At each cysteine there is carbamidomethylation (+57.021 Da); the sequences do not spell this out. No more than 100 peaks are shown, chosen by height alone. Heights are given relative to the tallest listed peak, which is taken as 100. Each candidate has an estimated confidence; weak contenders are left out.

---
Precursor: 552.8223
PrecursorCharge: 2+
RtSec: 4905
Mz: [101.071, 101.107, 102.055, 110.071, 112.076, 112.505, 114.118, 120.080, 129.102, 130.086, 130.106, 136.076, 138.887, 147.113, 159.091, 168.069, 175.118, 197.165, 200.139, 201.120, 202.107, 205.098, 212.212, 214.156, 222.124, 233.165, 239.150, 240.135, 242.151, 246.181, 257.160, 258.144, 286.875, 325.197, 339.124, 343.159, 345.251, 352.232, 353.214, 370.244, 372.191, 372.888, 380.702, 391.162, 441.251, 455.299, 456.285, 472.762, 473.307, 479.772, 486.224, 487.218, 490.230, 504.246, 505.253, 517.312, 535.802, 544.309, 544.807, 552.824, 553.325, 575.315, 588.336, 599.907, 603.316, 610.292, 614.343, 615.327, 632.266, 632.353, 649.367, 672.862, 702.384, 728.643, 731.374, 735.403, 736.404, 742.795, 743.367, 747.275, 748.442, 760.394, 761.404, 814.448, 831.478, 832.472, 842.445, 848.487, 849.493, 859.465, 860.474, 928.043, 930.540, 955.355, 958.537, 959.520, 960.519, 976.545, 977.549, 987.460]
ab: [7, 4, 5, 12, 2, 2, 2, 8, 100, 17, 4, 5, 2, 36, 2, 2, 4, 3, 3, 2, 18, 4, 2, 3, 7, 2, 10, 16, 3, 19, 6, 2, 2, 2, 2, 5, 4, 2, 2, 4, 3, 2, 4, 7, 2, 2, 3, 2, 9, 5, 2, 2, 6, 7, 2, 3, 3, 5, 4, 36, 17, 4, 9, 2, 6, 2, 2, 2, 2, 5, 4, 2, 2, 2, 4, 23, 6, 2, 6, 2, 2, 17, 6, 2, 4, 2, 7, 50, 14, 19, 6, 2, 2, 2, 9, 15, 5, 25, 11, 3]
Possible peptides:
- KQLFDQVVK (99%)
Elemental formula: C51H85N13O14
Mass error: -3.5 ppm
Bonds covered: 8 of 8
Neutral mass: 1103.630 Da
Order taken from the database: none
What each peak is: 147.113 -> y1, 246.181 -> y2, 345.251 -> y3, 473.307 -> y4, 588.336 -> y5, 735.403 -> y6, 848.487 -> y7, 976.545 -> y8, 257.160 -> b2, 370.244 -> b3, 517.312 -> b4, 760.394 -> b6, 380.702 -> b6++, 859.465 -> b7, 958.537 -> b8, 479.772 -> b8++, 129.102 -> y1-H2O, 130.086 -> y1-NH3, 455.299 -> y4-H2O, 456.285 -> y4-NH3, 959.520 -> y8-NH3, 239.150 -> b2-H2O, 240.135 -> b2-NH3, 352.232 -> b3-H2O, 353.214 -> b3-NH3, 743.367 -> b6-NH3, 372.191 -> b6-NH3++, 842.445 -> b7-NH3, 101.107 -> a1, 930.540 -> a8, 544.309 -> p-NH3++, 552.824 -> p++, 214.156 -> internal QL-CO, 242.151 -> internal QL, 343.159 -> internal DQV, 391.162 -> internal FDQ, 490.230 -> internal FDQV, 504.246 -> internal QLFD, 101.071 -> imm Q, 120.080 -> imm F, 130.106 -> y1-H2O 13C, 505.253 -> internal QLFD 13C, 544.807 -> p-NH3++ 13C, 553.325 -> p++ 13C, 736.404 -> y6 13C, 761.404 -> b6 13C, 849.493 -> y7 13C, 860.474 -> b7 13C, 960.519 -> y8-NH3 13C, 977.549 -> y8 13C

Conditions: The sample was taken from Homo sapiens. Fragmentation was carried out by HCD.